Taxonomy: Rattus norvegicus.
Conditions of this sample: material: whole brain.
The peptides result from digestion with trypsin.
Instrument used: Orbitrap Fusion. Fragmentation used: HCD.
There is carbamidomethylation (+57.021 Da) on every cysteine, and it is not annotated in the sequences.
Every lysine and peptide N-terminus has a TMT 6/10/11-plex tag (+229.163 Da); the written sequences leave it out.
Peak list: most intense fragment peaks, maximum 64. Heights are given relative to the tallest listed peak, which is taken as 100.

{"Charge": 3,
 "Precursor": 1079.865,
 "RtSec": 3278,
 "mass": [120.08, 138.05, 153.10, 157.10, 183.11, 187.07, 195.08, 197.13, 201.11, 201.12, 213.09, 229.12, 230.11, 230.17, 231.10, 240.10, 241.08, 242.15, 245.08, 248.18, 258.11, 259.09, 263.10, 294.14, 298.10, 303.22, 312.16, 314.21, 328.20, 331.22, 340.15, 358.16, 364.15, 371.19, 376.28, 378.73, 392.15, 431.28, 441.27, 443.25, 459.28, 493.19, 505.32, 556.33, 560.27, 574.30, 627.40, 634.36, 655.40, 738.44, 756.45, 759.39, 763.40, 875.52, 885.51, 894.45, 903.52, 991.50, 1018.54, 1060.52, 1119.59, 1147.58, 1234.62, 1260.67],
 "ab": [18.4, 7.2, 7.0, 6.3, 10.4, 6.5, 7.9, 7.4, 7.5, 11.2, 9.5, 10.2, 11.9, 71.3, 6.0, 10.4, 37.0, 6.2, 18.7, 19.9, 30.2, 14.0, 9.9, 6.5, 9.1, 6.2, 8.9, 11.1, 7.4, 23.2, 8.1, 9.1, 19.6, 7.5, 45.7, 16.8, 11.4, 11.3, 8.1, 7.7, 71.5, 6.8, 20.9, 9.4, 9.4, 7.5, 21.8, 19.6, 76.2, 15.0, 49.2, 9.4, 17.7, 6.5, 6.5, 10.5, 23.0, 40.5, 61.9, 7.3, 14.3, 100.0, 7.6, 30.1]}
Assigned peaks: 1147.58 [b8+], 655.40 [b4+], 459.28 [b2+], 230.17 [intact tag], 1018.54 [b7+], 756.45 [b5+], 376.28 [y1+], 991.50 [y6+], 241.08 [internal-EE-H2O], 258.11 [internal-QE], 1260.67 [b9+], 331.22 [b1+], 903.52 [b6+], 627.40 [a4+], 505.32 [y2+], 364.15 [internal-TFD], 634.36 [y3+], 245.08 [internal-DE], 120.08 [imm. F], 763.40 [y4+], 738.44 [b5-H2O+], 1119.59 [a8+], 259.09 [internal-EE], 230.11 [internal-QE-CO], 392.15 [internal-FDE], 431.28 [a2+], 201.12 [internal-VT], 894.45 [y5+], 183.11 [internal-VT-H2O], 240.10 [internal-QE-H2O], 229.12 [internal-EV], 263.10 [internal-FD], 556.33 [b3+], 560.27 [internal-PVTFD], 358.16 [internal-DEI], 340.15 [internal-DEI-H2O], 441.27 [b2-H2O+], 1234.62 [y9+], 371.19 [internal-EIQ], 197.13 [internal-PV], 1060.52 [y7-H2O+], 493.19 [internal-TFDE], 187.07 [internal-EG], 875.52 [a6+], 885.51 [b6-H2O+], 157.10 [internal-GV], 303.22 [a1+], 242.15 [internal-IQ], 231.10 [internal-EE-CO]
Interpretation: TQPVTFDEIQEVEEEGVSPMEEEK
Conf.: very strong
Runners-up: n/a
Molecular formula: C134[13C]8H223N29[15N]2O52S | Calculated monoisotopic mass: 3236.5688 Da | Intensity explained: 88% | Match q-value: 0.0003 | Measured neutral mass: 3236.573 Da